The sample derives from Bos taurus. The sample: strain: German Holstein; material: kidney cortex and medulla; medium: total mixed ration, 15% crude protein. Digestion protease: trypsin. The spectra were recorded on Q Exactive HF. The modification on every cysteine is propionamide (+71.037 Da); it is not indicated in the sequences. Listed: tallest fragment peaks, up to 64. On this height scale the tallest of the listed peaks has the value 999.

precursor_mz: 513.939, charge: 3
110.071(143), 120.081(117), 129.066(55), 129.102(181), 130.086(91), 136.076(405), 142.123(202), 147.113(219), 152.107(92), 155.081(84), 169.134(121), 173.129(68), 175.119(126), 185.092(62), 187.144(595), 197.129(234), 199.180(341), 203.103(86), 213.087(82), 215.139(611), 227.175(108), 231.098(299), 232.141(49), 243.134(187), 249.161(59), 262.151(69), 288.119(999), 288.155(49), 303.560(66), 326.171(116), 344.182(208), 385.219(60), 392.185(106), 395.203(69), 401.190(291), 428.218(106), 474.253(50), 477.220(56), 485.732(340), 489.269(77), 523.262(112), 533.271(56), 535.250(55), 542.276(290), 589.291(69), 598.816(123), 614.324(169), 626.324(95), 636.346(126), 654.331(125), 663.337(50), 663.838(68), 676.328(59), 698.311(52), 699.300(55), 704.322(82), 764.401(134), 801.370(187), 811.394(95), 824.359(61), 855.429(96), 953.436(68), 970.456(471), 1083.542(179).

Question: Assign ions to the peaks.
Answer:
b2	215.139
a2	187.144
y8	970.456
internal II-CO	199.180
y8 2+	485.732
internal TE	231.098
y9 2+	542.276
b2-H2O	197.129
y1	147.113
b3	344.182
internal EI	243.134
y1-H2O	129.102
y9	1083.542
imm(H)	110.071
y11-H2O 2+	654.331
y10 2+	598.816
b3-H2O	326.171
internal II	227.175
y7 2+	428.218
y7	855.429
y5	626.324
y1-NH3	130.086
internal TE-CO	203.103
internal TE-H2O	213.087
y4	489.269
y11 2+ iso1	663.838
y8-NH3	953.436
y8-NH3 2+	477.220
y9-H2O 2+	533.271
y11 2+	663.337

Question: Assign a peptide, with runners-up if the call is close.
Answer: LTEIIN[Deamidated]TQHENVK 99%

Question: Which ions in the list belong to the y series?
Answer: y1, y4, y5, y7, y8, y9, y10 and y11.

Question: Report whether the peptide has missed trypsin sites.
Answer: None were missed.